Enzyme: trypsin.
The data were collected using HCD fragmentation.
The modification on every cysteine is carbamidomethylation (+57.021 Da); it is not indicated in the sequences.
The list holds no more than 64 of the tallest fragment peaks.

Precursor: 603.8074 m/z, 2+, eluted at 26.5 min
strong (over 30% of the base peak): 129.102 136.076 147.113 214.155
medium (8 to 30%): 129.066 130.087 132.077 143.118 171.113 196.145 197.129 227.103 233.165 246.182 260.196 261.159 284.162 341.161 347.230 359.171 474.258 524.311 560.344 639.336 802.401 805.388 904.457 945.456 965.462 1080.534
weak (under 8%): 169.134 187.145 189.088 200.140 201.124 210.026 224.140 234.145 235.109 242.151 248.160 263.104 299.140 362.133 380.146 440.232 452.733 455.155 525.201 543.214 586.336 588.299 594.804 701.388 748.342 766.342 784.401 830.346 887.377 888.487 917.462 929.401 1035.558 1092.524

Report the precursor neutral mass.
Using (m/z − 1.00728) × 2, the mass is 1205.600 Da.

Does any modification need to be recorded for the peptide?
No modifications to list.

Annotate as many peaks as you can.
136.076 is Imm-Y, 147.113 is y1, 129.102 is y1-H2O, 214.155 is a2, 965.462 is y7, 802.401 is y6, 130.087 is y1-NH3, 639.336 is y5, 260.196 is y2, 524.311 is y4, 242.151 is b2, 224.140 is b2-H2O, 380.146 is YDT internal, 766.342 is b6-H2O, 362.133 is YDT-H2O internal, 929.401 is b7-H2O, 594.804 is p-H2O++, 543.214 is YYDT internal

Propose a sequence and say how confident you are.
QIYYDTYIK (prob. 99%)

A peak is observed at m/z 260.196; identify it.
m/z 260.196 is due to y2, that is, the last 2 residues (IK), charge 1+.